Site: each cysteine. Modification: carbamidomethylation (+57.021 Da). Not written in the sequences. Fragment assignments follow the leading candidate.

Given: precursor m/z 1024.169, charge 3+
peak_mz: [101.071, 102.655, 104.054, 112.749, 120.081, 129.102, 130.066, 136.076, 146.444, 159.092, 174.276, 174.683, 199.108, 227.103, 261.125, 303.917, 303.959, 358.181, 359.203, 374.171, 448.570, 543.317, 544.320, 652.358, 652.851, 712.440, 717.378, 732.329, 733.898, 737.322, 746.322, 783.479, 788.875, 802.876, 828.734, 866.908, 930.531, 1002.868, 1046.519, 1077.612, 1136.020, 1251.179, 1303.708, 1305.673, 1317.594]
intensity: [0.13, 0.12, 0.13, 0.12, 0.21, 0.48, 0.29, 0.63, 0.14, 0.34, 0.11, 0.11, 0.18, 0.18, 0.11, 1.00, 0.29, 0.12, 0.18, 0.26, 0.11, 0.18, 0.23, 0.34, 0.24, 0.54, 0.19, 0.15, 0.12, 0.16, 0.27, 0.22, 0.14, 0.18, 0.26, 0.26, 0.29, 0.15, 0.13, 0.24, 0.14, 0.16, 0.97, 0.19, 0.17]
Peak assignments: {"y6": 712.440, "y7": 783.479, "y8": 930.531, "y9": 1077.612, "y11": 1303.708, "y11(2+)": 652.358, "y12(2+)": 733.898, "b2": 261.125, "b12(2+)": 746.322, "b13(2+)": 802.876, "y1-H2O": 129.102, "b12-H2O(2+)": 737.322, "b18-NH3(2+)": 1136.020, "PE-CO internal": 199.108, "PE internal": 227.103, "PEF internal": 374.171, "Q immonium": 101.071, "M immonium": 104.054, "F immonium": 120.081, "Y immonium": 136.076, "W immonium": 159.092}
Best match: YPVKPEEMDWSELYPEFFAPLIQNK, 0.90
Elemental formula: C146H208N30O41S | Monoisotopic mass: 3069.4834 Da | Explained intensity: 55% | From protein: tRNA (guanine-N(7)-)-methyltransferase (Mettl1, Q9Z120) | Protein positions: 31-55 | Organism: Mus musculus | Precursor neutral mass: 3069.485 Da

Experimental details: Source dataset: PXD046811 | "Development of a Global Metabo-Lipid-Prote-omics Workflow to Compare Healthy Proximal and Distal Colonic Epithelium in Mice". The sample comes from Mus musculus. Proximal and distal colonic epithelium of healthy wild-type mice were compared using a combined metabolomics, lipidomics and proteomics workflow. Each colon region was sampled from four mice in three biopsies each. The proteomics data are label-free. Sample details: genotype: wild type; health: healthy. Proteins were digested with trypsin. Peptides were fragmented with HCD and the spectra were recorded on Q Exactive HF-X.